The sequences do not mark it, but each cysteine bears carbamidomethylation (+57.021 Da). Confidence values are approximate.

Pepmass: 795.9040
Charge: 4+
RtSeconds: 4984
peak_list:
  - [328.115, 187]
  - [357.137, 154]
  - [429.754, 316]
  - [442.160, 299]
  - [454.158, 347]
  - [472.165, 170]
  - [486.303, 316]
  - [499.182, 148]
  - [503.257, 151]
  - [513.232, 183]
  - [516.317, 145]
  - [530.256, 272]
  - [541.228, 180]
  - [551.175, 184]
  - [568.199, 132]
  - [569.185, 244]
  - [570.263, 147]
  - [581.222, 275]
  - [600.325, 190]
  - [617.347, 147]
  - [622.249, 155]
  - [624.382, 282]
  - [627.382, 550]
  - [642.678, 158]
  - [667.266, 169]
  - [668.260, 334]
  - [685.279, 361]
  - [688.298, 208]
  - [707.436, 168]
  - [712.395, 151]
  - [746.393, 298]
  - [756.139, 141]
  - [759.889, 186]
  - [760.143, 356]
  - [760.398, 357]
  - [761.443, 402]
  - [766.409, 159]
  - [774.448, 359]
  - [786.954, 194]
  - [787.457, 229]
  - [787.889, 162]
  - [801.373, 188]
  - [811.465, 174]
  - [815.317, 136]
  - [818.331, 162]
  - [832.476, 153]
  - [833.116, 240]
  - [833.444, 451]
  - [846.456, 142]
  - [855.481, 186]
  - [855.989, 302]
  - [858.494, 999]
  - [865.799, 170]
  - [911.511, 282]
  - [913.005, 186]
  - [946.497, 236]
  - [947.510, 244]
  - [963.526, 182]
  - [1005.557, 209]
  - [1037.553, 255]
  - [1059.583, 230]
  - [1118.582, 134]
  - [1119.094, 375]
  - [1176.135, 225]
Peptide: SGPDDNVFIYFTDHGAVGLVAFPHGVLHAK
Certainty: 90%
Alternative assignments: none
Modifications: none | Precursor error: +1.3 ppm | Matched intensity: 49% | Bonds covered: 14 of 29 | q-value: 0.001 | Cleavage: one end was not made by the enzyme
Interpreted peaks: 858.494 [y8], 761.443 [y7], 685.279 [b7], 760.398 [y28++++ M+2], 760.143 [y28++++ M+1], 454.158 [b5-H2O], 668.260 [b7-NH3], 429.754 [y8++], 855.989 [y17++ M+1], 624.382 [y6], 569.185 [b6-NH3], 1059.583 [y10-NH3], 787.457 [y16++ M+1], 1005.557 [y9], 786.954 [y16++], 328.115 [internal-PDD], 759.889 [y28++++], 913.005 [y18++], 855.481 [y17++], 963.526 [y19++], 541.228 [internal-PDDNV], 472.165 [b5], 865.799 [y24+++], 667.266 [b7-H2O], 642.678 [y19+++], 357.137 [b4], 815.317 [b8-NH3], 1118.582 [y21++], 568.199 [b6-H2O]

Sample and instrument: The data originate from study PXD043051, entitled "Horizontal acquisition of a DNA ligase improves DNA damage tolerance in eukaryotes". The sample was sourced from Adineta vaga. Sample details: material: whole animal soluble protein extract. Cleavage enzyme: trypsin. Measured on timsTOF Pro.